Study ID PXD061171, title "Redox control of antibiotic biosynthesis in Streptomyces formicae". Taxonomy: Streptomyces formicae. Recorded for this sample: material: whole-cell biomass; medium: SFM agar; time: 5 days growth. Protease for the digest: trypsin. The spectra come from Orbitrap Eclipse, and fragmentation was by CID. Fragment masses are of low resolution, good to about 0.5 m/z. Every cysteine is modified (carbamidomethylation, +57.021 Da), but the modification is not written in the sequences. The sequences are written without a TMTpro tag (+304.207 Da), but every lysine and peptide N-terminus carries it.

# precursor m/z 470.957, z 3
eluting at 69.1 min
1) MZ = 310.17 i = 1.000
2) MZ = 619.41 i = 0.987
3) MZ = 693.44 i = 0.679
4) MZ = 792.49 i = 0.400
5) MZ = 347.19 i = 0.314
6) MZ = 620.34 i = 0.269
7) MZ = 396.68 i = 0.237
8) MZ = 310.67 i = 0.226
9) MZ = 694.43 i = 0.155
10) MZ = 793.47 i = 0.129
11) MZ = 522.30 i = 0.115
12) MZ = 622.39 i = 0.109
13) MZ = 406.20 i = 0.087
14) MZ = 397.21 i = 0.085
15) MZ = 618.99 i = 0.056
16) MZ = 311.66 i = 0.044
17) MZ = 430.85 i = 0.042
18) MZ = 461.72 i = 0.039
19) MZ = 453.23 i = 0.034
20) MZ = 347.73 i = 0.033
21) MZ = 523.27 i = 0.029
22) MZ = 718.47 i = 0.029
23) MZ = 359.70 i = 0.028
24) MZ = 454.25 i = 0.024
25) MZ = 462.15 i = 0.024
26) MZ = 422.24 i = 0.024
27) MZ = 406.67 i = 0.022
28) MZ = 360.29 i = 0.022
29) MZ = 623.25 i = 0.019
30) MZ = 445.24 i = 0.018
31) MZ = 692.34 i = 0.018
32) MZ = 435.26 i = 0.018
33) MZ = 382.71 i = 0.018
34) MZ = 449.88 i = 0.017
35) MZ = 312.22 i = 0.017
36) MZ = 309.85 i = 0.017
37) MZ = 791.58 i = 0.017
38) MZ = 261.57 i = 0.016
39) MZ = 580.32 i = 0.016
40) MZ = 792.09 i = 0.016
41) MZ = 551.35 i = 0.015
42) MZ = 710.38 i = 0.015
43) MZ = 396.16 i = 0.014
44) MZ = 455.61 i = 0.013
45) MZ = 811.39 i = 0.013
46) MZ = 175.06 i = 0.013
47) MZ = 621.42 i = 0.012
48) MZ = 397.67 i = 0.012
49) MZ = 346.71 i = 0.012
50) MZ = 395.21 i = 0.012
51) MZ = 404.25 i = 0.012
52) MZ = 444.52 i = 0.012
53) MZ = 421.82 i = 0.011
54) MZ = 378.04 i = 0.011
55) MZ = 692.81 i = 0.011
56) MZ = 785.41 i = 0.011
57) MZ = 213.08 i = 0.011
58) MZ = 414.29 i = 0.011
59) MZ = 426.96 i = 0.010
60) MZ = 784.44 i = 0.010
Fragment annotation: 522.30 = y4; 619.41 = y5 +P; 310.17 = y5++; 718.47 = y6 +V; 359.70 = y6++; 430.85 = y8++ +AA; 622.39 = b3 +VFA; 693.44 = b4 +A; 347.19 = b4++; 792.49 = b5 +V; 396.68 = b5++; 618.99 = b9++; 620.34 = y5 13C; 623.25 = b3 13C; 694.43 = b4 13C; 793.47 = b5 13C
Interpretation: VFAAVPPLHR (almost certain, 99%)
Modifications: only the fixed ones
Calculated monoisotopic mass: 1409.8468 Da
Bonds covered: 6 of 9
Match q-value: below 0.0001
Taxon: Streptomyces formicae
Observed mass: 1409.849 Da